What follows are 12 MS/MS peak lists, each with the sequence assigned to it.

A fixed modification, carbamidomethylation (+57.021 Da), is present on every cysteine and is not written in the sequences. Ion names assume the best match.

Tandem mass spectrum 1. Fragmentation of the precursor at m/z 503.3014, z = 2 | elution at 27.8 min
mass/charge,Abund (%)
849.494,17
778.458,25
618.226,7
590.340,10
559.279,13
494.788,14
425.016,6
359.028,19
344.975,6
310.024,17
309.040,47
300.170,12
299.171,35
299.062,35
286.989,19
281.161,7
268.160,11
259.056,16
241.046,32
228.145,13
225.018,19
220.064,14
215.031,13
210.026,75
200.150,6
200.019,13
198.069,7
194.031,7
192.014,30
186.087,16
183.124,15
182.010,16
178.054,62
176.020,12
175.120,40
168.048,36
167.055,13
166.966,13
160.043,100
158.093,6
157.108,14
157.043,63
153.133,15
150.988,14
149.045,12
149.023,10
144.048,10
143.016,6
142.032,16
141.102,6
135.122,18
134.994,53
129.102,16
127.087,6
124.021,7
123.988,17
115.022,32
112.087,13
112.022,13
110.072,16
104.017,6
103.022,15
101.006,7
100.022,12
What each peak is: y1 = 175.120, y8 = 778.458, y9 = 849.494, b2 = 228.145, b6 = 590.340, y1-H2O = 157.108, y1-NH3 = 158.093, y3-NH3 = 300.170, a2 = 200.150, prec-NH3 2+ = 494.788, immonium R-NH3 = 112.087
Interpretation: RAPPPAVAAR
Chance of being right: 90%
Cleavages seen: 4 of 9; Taxon: Mus musculus

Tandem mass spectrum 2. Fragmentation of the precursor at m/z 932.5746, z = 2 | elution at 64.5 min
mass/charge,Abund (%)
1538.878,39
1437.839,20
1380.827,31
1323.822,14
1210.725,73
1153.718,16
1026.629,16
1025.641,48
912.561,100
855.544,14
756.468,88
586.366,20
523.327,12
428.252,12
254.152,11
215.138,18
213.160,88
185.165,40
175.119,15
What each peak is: y1 = 175.119, y5 = 586.366, y7 = 756.468, y8 = 855.544, y9 = 912.561, y10 = 1025.641, y11 = 1153.718, y12 = 1210.725, y13 = 1323.822, y14 = 1380.827, y15 = 1437.839, y16 = 1538.878, b2 = 213.160, b6-H2O = 523.327, a2 = 185.165, internal-IT = 215.138
Interpretation: VLITGGLGQLGVGLANLLR
Chance of being right: 99%
Cleavages seen: 13 of 18; Taxon: Mus musculus

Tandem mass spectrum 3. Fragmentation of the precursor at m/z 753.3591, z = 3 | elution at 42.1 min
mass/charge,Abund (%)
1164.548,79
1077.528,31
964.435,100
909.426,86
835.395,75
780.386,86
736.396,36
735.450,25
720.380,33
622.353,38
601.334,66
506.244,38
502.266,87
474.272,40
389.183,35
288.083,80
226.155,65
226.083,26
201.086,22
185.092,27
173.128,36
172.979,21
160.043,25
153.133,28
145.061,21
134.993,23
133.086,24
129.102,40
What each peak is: y4 = 506.244, y6 = 720.380, y7 = 835.395, y8 = 964.435, y9 = 1077.528, y10 = 1164.548, b3 = 288.083, b8 = 780.386, b9 = 909.426, y1-H2O = 129.102, a2 = 145.061, internal-PK = 226.155, internal-PKPAVE = 622.353
Interpretation: DGDPKPAVENASLEDLTTEEK
Chance of being right: 90%
Cleavages seen: 9 of 20; Taxon: Mus musculus

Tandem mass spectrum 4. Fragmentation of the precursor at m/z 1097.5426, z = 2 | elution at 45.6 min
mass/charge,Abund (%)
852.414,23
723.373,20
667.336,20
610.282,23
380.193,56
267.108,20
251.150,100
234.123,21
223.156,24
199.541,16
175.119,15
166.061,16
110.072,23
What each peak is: y1 = 175.119, y5 = 667.336, y7 = 852.414, b2 = 251.150, b3 = 380.193, b5 = 610.282, b6 = 723.373, a2 = 223.156, internal-HE = 267.108, immonium H = 110.072
Interpretation: LHEETLTYLNQGQSYEIR
Chance of being right: 90%
Cleavages seen: 7 of 17; Taxon: Mus musculus

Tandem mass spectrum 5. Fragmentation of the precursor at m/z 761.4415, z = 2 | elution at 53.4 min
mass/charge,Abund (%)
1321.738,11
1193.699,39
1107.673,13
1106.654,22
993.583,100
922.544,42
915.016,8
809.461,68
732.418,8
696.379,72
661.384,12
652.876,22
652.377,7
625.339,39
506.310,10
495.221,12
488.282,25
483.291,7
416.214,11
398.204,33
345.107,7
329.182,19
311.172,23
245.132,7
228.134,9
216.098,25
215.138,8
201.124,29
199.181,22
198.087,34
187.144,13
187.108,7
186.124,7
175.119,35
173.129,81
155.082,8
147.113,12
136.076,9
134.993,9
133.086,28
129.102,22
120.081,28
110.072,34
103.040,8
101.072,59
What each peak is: y1 = 175.119, y4 = 488.282, y5 = 625.339, y6 = 696.379, y7 = 809.461, y8 = 922.544, y9 = 993.583, y10 = 1106.654, y11 = 1193.699, y12 2+ = 661.384, b2 = 201.124, b3 = 329.182, b4 = 416.214, y12-H2O 2+ = 652.377, y12-NH3 2+ = 652.876, b3-H2O = 311.172, b4-H2O = 398.204, a2 = 173.129, internal-QS-H2O = 198.087, internal-QS = 216.098, internal-VQ = 228.134, immonium Q = 101.072, immonium H = 110.072
Interpretation: TVQSIALLAHLAER
Chance of being right: 99%
Cleavages seen: 10 of 13; Taxon: Mus musculus

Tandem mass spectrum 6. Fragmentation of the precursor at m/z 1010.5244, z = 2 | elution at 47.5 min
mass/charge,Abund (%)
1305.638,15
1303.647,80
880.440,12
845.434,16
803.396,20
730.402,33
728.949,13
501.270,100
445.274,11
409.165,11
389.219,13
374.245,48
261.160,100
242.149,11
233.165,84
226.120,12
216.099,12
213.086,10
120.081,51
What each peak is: y4 = 501.270, y6 = 730.402, y7 = 845.434, y11 = 1303.647, y16 2+ = 880.440, b2 = 261.160, b3 = 374.245, b4 = 445.274, a2 = 233.165, internal-PD = 213.086, internal-SQ = 216.099, internal-QP = 226.120, internal-LAG = 242.149, immonium F = 120.081
Interpretation: FILAGSQPDVFDTKPQEK
Chance of being right: 90%
Cleavages seen: 7 of 17; Taxon: Mus musculus

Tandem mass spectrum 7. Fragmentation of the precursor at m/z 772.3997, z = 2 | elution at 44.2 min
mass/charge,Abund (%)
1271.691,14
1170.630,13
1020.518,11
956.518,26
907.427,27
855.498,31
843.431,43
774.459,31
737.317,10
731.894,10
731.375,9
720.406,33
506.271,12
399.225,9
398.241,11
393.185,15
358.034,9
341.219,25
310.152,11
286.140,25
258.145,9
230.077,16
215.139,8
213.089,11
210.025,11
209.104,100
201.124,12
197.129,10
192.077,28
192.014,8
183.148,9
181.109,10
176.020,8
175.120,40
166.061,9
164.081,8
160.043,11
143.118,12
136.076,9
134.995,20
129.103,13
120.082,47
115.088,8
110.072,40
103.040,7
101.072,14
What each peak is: y1 = 175.120, y8 = 907.427, y9 = 1020.518, b2 = 209.104, b3 = 310.152, y8-CH4SO = 843.431, y9-CH4SO = 956.518, y12-CH4SO = 1271.691, b4-H2O = 393.185, b5-H2O = 506.271, a2 = 181.109, immonium H = 110.072
Interpretation: AHTTLLGLANM[Oxidation]ETR
Chance of being right: 90%
Cleavages seen: 5 of 13; Taxon: Mus musculus

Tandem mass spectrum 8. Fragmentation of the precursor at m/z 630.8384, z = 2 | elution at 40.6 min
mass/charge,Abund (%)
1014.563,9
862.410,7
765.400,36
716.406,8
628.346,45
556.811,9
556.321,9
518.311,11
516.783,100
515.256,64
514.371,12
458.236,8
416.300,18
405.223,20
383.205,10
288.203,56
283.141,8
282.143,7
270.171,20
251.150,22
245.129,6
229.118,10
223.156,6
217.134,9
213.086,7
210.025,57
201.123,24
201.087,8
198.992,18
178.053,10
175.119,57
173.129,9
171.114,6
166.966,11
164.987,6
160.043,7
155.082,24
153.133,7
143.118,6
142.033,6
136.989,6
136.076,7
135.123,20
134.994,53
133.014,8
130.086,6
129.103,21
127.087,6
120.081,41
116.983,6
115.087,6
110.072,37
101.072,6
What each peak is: y1 = 175.119, y4 = 458.236, y5 = 515.256, y6 = 628.346, y7 = 765.400, y7 2+ = 383.205, y10 2+ = 516.783, b2 = 229.118, a2 = 201.123, internal-PG-CO = 127.087, internal-GL-CO = 143.118, internal-PG = 155.082, internal-GL = 171.114, internal-DP = 213.086, internal-LH-CO = 223.156, internal-LH = 251.150, internal-PGLH = 405.223, internal-PGLHL = 518.311, immonium H = 110.072
Interpretation: LDPGLHLGPGER
Chance of being right: 99%
Cleavages seen: 6 of 11; Taxon: Mus musculus

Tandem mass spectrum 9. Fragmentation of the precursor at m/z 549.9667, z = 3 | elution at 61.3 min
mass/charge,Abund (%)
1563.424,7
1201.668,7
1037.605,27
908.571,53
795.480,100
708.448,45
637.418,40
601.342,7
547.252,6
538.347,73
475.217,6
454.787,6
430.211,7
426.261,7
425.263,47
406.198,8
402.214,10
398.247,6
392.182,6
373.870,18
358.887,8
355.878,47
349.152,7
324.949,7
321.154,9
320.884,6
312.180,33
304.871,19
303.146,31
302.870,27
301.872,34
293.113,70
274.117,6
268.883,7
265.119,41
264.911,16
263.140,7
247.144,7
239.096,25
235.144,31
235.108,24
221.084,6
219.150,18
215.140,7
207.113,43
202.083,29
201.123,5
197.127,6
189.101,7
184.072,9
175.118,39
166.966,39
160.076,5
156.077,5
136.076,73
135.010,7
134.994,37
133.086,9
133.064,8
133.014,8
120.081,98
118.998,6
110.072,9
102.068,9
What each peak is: y1 = 175.118, y2 = 312.180, y3 = 425.263, y4 = 538.347, y5 = 637.418, y6 = 708.448, y7 = 795.480, y7 2+ = 398.247, y8 = 908.571, y8 2+ = 454.787, y9 = 1037.605, b3 = 202.083, b4 = 349.152, b3-H2O = 184.072, b5-H2O = 430.211, a4 = 321.154, internal-LS = 201.123, internal-SF-CO = 207.113, internal-FV-CO = 219.150, internal-SF = 235.108, internal-VY-CO = 235.144, internal-FV = 247.144, internal-VY = 263.140, internal-YE-CO = 265.119, internal-YE = 293.113, internal-VYE = 392.182, internal-YEL = 406.198, immonium H = 110.072, immonium F = 120.081, immonium Y = 136.076
Interpretation: GGSFVYELSAVLIHR
Chance of being right: 99%
Cleavages seen: 11 of 14; Taxon: Mus musculus

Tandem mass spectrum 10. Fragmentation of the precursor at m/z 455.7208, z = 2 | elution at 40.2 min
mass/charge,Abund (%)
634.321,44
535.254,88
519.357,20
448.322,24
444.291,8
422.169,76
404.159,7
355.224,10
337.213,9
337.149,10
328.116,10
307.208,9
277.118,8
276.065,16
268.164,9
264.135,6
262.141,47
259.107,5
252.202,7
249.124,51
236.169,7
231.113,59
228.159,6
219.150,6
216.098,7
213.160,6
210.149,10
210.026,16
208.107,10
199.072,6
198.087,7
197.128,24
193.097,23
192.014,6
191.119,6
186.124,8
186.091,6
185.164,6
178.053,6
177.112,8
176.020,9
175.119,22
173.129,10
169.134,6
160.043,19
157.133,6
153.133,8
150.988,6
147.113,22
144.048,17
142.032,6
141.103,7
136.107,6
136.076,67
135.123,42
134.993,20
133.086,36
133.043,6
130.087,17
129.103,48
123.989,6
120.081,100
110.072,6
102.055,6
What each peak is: y1 = 147.113, y2 = 262.141, y3 = 422.169, y4 = 535.254, y5 = 634.321, b2 = 277.118, y1-H2O = 129.103, y1-NH3 = 130.087, y3-H2O = 404.159, b2-H2O = 259.107, a1 = 102.055, a2 = 249.124, immonium F = 120.081, immonium C(cam) = 133.043
Interpretation: EFVLCDK
Chance of being right: 99%
Cleavages seen: 5 of 6; Taxon: Mus musculus

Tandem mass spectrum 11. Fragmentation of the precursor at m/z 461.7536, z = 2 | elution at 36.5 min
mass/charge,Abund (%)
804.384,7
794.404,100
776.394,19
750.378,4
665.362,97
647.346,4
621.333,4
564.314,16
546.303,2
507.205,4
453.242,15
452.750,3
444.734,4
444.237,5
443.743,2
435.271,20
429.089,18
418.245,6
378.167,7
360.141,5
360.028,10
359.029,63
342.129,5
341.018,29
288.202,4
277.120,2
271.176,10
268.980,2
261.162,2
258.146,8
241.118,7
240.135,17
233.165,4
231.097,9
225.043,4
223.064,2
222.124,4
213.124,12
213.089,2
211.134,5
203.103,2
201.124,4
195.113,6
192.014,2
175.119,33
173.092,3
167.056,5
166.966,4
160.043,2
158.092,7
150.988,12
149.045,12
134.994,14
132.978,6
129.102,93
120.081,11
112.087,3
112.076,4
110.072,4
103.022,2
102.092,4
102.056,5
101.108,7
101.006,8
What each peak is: y1 = 175.119, y2 = 288.202, y3 = 435.271, y4 = 564.314, y5 = 665.362, y6 = 794.404, b2 = 258.146, y1-NH3 = 158.092, y2-NH3 = 271.176, y3-NH3 = 418.245, y4-H2O = 546.303, y5-H2O = 647.346, y6-H2O = 776.394, b2-H2O = 240.135, b2-NH3 = 241.118, a1 = 101.108, prec-H2O 2+ = 452.750, prec-NH3 2+ = 453.242, internal-ET-CO = 203.103, internal-ET-H2O = 213.089, internal-ET = 231.097, internal-FL-CO = 233.165, internal-FL = 261.162, internal-EF = 277.120, internal-ETE-H2O = 342.129, internal-ETE = 360.141, internal-TEF = 378.167, immonium E = 102.056, immonium R-NH3 = 112.087, immonium F = 120.081
Interpretation: KETEFLR
Chance of being right: 99%
Cleavages seen: 6 of 6

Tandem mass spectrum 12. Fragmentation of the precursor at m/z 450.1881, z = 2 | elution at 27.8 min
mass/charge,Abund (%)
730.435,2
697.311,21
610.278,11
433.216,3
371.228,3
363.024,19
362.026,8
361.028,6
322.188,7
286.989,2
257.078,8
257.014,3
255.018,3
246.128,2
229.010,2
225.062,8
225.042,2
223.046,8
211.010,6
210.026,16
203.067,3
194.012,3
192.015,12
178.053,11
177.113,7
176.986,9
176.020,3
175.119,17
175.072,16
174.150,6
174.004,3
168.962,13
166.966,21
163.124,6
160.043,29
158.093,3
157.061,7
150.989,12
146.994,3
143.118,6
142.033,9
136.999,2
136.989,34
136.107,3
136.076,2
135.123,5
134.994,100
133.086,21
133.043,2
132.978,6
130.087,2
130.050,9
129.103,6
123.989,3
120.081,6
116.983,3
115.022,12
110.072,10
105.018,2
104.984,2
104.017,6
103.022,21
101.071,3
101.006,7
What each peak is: y1 = 175.119, y2 = 322.188, y4 = 610.278, y5 = 697.311, b2 = 203.067, y1-NH3 = 158.093, y3-NH3 = 433.216, a2 = 175.072, immonium Q = 101.071, immonium F = 120.081, immonium C(cam) = 133.043
Interpretation: DSSCQFR
Chance of being right: 90%
Cleavages seen: 4 of 6; Taxon: Mus musculus

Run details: The specimen is from Mus musculus. The study asks whether TET1 has catalytic activity-independent functions at bivalent genes in mouse embryonic stem cells by mapping its protein interactome. FLAG-tagged TET1 immunoprecipitates were compared with empty-vector immunoprecipitates by SILAC, in two label-swapped biological replicates. FLAG immunoprecipitation, SDS elution, SDS-PAGE with 5-7 gel slices per lane, trypsin digestion; nano reverse-phase C18 LC, LTQ-Orbitrap Velos with CID; SILAC light versus heavy (Lys6 or Lys8/Arg10) label swap. The enzyme used for digestion was trypsin. The peptide ions were fragmented by HCD; the mass spectrometer was LTQ Orbitrap Velos.